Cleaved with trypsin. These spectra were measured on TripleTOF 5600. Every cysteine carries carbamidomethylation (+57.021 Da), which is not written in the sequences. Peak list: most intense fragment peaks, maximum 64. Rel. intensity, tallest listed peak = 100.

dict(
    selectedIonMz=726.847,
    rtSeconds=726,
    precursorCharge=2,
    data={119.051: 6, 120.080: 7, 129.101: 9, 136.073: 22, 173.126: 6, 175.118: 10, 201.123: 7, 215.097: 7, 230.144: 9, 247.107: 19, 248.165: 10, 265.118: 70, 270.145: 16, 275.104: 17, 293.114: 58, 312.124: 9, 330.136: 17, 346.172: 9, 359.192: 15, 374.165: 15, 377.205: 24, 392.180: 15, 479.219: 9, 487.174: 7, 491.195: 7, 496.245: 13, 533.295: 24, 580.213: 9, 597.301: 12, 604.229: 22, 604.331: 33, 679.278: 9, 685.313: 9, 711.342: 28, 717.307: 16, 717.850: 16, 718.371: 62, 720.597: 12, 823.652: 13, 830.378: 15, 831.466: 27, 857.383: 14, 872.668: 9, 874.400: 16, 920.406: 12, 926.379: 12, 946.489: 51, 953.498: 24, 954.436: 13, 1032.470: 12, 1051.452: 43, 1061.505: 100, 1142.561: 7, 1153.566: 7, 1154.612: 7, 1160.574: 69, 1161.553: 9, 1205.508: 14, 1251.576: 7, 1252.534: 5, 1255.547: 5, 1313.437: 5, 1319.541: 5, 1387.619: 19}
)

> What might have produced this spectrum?
* EYVDDINAGVETK - 99%

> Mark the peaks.
m/z 248.165: y2+
m/z 377.205: y3+
m/z 533.295: y5+
m/z 604.331: y6+
m/z 718.371: y7+
m/z 831.466: y8+
m/z 946.489: y9+
m/z 1061.505: y10+
m/z 1160.574: y11+
m/z 293.114: b2+
m/z 392.180: b3+
m/z 920.406: b8+
m/z 1205.508: b11+
m/z 129.101: y1-H2O+
m/z 359.192: y3-H2O+
m/z 1142.561: y11-H2O+
m/z 275.104: b2-H2O+
m/z 374.165: b3-H2O+
m/z 604.229: b5-H2O+
m/z 717.307: b6-H2O+
m/z 265.118: a2+
m/z 717.850: precursor-H2O++
m/z 136.073: imm Y

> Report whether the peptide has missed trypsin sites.
The peptide contains none.